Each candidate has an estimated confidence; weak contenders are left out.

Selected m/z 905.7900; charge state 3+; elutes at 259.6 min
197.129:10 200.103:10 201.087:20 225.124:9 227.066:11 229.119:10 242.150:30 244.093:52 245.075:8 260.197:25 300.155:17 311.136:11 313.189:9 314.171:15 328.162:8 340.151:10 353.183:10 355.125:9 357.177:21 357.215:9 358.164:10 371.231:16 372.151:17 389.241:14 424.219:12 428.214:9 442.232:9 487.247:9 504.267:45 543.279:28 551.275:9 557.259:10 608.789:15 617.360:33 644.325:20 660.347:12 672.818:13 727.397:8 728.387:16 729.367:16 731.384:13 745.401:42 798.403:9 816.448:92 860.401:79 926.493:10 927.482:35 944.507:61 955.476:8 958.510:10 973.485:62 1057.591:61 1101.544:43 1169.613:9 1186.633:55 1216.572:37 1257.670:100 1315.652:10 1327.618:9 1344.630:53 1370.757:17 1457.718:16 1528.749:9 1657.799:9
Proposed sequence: KLDGETTDLQDQIAELQAQIDELK selected as M+1
Confidence: 90%
Molecular formula: C115H192N30O45 | Intensity explained: 85% | From protein: Myosin-10 (MYH10, P35580) | Residues: 1059-1082 | Neutral mass: 2714.348 Da (M+1 peak)
Matched peaks:
200.103: int QA
201.087: int AE
227.066: int DE-H2O
229.119: int LD
242.150: int LQ
244.093: int QD
245.075: int DE
260.197: y2
313.189: int QIA
314.171: int IAE
328.162: int QAQ
340.151: int IDE-H2O
357.177: int DLQ
357.215: b3
358.164: int IDE
371.231: y3-H2O
372.151: int QDQ
389.241: y3
428.214: int DQIA
442.232: int QIAE
487.247: b9^2
504.267: y4
543.279: b5
551.275: b10^2
608.789: b11^2
644.325: b6
672.818: b12^2
727.397: y6-H2O
728.387: y6-NH3
729.367: b13^2
816.448: y7
860.401: b8
926.493: y8-H2O
927.482: y8-NH3
944.507: y8
955.476: b9-H2O
973.485: b9
1057.591: y9
1101.544: b10
1169.613: y10-NH3
1186.633: y10
1216.572: b11
1257.670: y11
1344.630: b12
1370.757: y12
1457.718: b13
1528.749: b14
1657.799: b15

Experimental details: The sample was taken from Homo sapiens. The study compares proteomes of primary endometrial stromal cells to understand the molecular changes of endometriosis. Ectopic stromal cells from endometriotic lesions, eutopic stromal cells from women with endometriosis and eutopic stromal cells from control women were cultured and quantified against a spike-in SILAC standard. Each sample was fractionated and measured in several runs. Sample conditions: method: SILAC spike-in standard, Q Exactive LC-MS/MS. Enzyme used for proteolysis: trypsin. Fragmentation was carried out by HCD.